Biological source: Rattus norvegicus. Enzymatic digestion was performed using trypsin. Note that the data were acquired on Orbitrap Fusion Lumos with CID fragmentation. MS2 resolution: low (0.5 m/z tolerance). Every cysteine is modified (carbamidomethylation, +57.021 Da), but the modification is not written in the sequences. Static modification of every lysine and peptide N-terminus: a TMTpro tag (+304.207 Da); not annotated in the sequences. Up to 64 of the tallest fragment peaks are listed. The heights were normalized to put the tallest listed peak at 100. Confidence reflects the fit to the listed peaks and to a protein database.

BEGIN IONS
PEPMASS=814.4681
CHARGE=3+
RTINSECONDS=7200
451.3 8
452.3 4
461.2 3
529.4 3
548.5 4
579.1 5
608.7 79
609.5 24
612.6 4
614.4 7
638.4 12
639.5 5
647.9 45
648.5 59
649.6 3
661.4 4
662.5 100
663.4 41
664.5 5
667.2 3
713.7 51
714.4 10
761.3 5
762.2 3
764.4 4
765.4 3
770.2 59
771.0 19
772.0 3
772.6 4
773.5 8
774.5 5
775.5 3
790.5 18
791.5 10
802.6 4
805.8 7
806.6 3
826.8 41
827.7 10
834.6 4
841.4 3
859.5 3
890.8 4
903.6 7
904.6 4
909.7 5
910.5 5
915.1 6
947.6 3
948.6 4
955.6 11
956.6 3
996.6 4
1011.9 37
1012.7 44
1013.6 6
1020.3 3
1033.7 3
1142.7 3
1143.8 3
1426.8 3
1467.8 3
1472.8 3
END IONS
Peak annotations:
- 451.3: y1
- 662.5: y3
- 790.5: y4
- 903.6: y5
- 638.4: b3
- 834.6: b5
- 948.6: b6
- 647.9: b9 2+
- 713.7: b10 2+
- 770.2: b11 2+
- 826.8: b12 2+
- 773.5: y4-NH3
- 639.5: b3 isotope
- 663.4: y3 isotope
- 774.5: y4-NH3 isotope
- 791.5: y4 isotope
- 904.6: y5 isotope
Putative peptide: YGLPVNFQAMLLQPNK 99%
Monoisotopic mass: 2440.3798 Da; Mass error: +1.1 ppm; Intensity explained: 49%; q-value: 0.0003; Order taken from the database: Y1-L3, P4-V5, F7-A9, P14-N15